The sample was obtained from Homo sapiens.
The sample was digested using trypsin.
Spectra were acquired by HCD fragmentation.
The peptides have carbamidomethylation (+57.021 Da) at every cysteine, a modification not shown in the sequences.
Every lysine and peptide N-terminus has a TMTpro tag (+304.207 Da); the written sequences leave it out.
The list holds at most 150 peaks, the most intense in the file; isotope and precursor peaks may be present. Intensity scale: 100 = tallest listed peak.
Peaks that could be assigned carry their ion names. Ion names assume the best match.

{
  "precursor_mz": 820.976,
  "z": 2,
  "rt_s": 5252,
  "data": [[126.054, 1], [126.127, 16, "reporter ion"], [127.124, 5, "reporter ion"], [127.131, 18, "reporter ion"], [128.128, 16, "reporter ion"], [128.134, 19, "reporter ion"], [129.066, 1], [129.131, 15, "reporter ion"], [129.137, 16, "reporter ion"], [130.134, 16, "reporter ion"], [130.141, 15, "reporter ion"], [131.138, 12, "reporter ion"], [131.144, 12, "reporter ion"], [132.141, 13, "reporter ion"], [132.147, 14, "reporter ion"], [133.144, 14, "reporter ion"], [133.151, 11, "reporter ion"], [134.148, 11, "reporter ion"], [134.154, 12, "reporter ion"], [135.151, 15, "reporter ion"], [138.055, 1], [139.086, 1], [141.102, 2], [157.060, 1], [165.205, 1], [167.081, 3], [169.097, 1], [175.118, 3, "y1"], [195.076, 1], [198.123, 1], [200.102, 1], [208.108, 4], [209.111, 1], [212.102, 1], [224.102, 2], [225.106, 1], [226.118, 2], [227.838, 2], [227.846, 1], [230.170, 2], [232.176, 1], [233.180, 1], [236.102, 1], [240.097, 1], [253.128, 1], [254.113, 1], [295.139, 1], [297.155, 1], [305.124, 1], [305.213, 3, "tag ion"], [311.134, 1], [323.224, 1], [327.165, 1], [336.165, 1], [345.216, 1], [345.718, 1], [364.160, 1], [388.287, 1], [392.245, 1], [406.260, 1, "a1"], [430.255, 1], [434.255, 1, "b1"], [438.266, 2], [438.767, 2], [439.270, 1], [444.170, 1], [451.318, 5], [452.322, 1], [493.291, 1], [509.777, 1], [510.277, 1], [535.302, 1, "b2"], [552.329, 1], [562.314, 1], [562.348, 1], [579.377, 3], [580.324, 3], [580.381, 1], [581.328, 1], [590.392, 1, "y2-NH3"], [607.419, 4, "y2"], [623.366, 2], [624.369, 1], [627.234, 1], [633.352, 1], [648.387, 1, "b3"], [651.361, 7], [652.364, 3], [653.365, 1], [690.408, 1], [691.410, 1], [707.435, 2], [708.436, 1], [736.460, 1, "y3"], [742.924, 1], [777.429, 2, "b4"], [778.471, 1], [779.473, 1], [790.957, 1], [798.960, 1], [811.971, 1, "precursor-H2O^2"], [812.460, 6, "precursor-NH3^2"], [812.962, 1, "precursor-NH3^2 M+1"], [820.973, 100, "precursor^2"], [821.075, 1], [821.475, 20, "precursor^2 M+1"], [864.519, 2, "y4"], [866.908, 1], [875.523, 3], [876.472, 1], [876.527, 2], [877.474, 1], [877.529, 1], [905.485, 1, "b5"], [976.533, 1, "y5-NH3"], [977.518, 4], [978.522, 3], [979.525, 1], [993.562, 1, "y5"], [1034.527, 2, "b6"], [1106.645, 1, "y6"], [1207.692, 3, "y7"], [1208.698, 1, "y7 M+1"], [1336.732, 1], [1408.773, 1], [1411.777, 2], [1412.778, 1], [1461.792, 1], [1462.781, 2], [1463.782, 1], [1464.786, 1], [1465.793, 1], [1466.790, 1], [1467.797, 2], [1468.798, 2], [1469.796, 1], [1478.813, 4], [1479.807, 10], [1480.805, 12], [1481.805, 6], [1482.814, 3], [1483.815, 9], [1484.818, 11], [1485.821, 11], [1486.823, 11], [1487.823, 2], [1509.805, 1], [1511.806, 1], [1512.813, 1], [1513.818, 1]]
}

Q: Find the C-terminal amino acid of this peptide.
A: Arginine (R)

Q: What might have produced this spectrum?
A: {"ETIEQEKR": 0.99}

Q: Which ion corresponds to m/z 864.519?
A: The ion observed at m/z 864.519 is y4. It represents the last 4 residues (QEKR), charge 1+.